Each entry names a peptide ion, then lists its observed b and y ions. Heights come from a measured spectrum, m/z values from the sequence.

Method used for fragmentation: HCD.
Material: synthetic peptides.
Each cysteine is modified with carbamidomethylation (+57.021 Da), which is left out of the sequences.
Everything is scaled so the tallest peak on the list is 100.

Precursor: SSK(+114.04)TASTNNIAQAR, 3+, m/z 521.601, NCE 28
[175.071,4] <b2+>, [175.119,3] <y1+>, [223.130,1] <y4++>
[246.156,4] <y2+>, [279.672,2] <y5++>, [374.215,14] <y3+>
[417.209,5] <b3+>, [445.252,100] <y4+>, [503.233,9] <b9++>
[518.257,3] <b4+>, [558.336,17] <y5+>, [559.775,2] <b10++>
[589.294,5] <b5+>, [672.379,12] <y6+>, [676.326,3] <b6+>
[694.866,3] <y12++>, [777.374,2] <b7+>, [786.422,4] <y7+>
[891.417,4] <b8+>, [1005.460,9] <b9+>

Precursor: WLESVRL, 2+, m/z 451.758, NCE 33
[288.203,4] <y2+>, [300.171,5] <b2+>, [387.271,4] <y3+>
[474.303,28] <y4+>, [603.346,100] <y5+>, [716.430,62] <y6+>

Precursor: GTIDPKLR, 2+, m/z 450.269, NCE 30
[159.076,12] <b2+>, [175.119,9] <y1+>, [257.179,40] <y4++>
[272.160,2] <b3+>, [288.203,4] <y2+>, [314.692,5] <y5++>
[371.235,8] <y6++>, [387.187,4] <b4+>, [416.298,3] <y3+>
[421.758,4] <y7++>, [513.351,100] <y4+>, [628.378,32] <y5+>
[741.462,13] <y6+>

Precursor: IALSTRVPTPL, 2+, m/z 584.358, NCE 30
[185.128,41] <b2+>, [229.155,100] <y2+>, [298.213,5] <b3+>
[385.245,2] <b4+>, [427.255,4] <y4+>, [470.285,3] <b9++>
[492.298,2] <y9++>, [518.811,2] <b10++>, [642.393,7] <b6+>
[682.425,3] <y6+>, [741.462,13] <b7+>, [783.472,11] <y7+>
[838.515,2] <b8+>, [870.504,41] <y8+>, [939.562,56] <b9+>
[983.588,41] <y9+>, [1036.615,2] <b10+>, [1054.625,19] <y10+>

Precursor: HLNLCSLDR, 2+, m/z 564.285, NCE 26
[175.119,17] <y1+>, [251.150,92] <b2+>, [650.293,17] <y5+>
[763.377,17] <y6+>, [877.420,100] <y7+>, [990.504,33] <y8+>

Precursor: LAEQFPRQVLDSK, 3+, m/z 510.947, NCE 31
[147.113,11] <y1+>, [185.128,24] <b2+>, [234.145,41] <y2+>
[349.172,7] <y3+>, [423.246,1] <y7++>, [462.256,2] <y4+>
[471.772,9] <y8++>, [545.306,11] <y9++>, [609.336,17] <y10++>
[673.857,66] <y11++>, [709.375,100] <y12++>, [942.537,9] <y8+>
[1069.579,3] <b9+>, [1089.605,4] <y9+>

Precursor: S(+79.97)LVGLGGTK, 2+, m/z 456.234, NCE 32
[147.113,6] <y1+>, [248.160,5] <y2+>, [281.090,3] <b2+>
[305.182,5] <y3+>, [316.192,5] <y7++>, [362.203,20] <y4+>
[380.158,4] <b3+>, [475.287,11] <y5+>, [532.309,100] <y6+>
[631.377,59] <y7+>, [744.461,6] <y8+>

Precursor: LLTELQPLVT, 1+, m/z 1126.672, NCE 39
[120.066,1] <y1+>, [219.134,19] <y2+>, [227.175,100] <b2+>
[328.223,44] <b3+>, [429.271,35] <y4+>, [457.266,49] <b4+>
[557.329,4] <y5+>, [570.350,6] <b5+>, [698.408,1] <b6+>

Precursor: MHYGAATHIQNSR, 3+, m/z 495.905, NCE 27
[269.107,58] <b2+>, [377.701,7] <y6++>, [428.225,6] <y7++>
[432.170,10] <b3+>, [435.190,8] <b8++>, [499.262,9] <y9++>
[504.252,20] <y4+>, [527.773,30] <y10++>, [609.305,100] <y11++>
[617.337,24] <y5+>, [677.834,14] <y12++>, [754.395,6] <y6+>
[855.443,6] <y7+>

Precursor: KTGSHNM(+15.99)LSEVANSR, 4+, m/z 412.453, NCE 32
[175.119,19] <y1+>, [224.119,2] <y4++>, [230.150,1] <b2+>
[256.135,1] <b5++>, [258.118,1] <b7+++>, [262.151,19] <y2+>
[273.653,1] <y5++>, [313.156,14] <b6++>, [324.824,1] <b9+++>
[376.194,75] <y3+>, [386.674,38] <b7++>, [438.233,1] <y8++>
[443.216,17] <b8++>, [447.231,100] <y4+>, [486.732,21] <b9++>
[511.262,6] <b5+>, [546.299,15] <y5+>, [551.253,24] <b10++>
[600.788,2] <b11++>, [625.305,3] <b6+>, [675.342,4] <y6+>
[772.341,4] <b7+>, [885.425,5] <b8+>, [972.457,2] <b9+>
[1101.499,5] <b10+>

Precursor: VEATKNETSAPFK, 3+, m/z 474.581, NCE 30
[147.113,23] <y1+>, [229.118,50] <b2+>, [294.181,12] <y2+>
[300.155,4] <b3+>, [391.234,70] <y3+>, [401.203,1] <b4+>
[437.219,1] <b8++>, [462.271,13] <y4+>, [511.269,41] <y9++>
[549.303,23] <y5+>, [561.793,31] <y10++>, [597.312,100] <y11++>
[650.351,22] <y6+>, [661.833,76] <y12++>, [772.384,2] <b7+>
[779.393,18] <y7+>, [893.436,52] <y8+>, [1021.531,12] <y9+>
[1031.500,1] <b10+>, [1122.579,3] <y10+>